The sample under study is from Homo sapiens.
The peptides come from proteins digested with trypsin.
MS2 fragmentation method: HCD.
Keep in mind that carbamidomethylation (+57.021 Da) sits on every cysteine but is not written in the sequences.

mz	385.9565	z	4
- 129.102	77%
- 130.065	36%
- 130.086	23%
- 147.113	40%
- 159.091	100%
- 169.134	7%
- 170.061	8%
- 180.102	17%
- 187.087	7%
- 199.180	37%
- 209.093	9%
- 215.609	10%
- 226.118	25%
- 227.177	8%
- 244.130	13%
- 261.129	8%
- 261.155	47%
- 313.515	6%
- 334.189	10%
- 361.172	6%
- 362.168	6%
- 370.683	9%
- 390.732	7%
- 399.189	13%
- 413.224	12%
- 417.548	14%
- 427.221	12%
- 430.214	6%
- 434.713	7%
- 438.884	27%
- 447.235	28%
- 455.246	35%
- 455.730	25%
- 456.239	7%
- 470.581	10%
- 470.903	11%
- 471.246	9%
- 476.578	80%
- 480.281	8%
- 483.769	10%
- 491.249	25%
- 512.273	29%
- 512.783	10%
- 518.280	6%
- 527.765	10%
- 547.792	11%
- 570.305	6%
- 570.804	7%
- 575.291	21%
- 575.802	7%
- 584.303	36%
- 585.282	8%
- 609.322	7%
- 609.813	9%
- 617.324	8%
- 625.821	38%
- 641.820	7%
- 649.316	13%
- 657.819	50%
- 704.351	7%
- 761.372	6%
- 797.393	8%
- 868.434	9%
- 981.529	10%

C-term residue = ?
Lysine (K)

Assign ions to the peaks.
y1 at 147.11 | y2 at 261.16 | y3 at 447.24 | y5 at 575.29 | y9^2+ at 527.77 | y10^2+ at 584.30 | y11^2+ at 657.82 | y11^3+ at 438.88 | y12^3+ at 476.58 | b2 at 227.18 | b6^2+ at 390.73 | b8^2+ at 483.77 | b9^2+ at 512.27 | b10^2+ at 547.79 | y1-H2O at 129.10 | y1-NH3 at 130.09 | y2-NH3 at 244.13 | y3-NH3 at 430.21 | y3-NH3^2+ at 215.61 | y11-CH4SO^2+ at 625.82 | y11-NH3^2+ at 649.32 | a2 at 199.18 | int IM[+15.9949] at 261.13 | W immonium at 159.09

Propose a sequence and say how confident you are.
LIM[+15.9949]LRHGEGAWNK
ID confidence: secure, 99%

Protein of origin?
Bisphosphoglycerate mutase (BPGM, P07738), residues 6 to 18.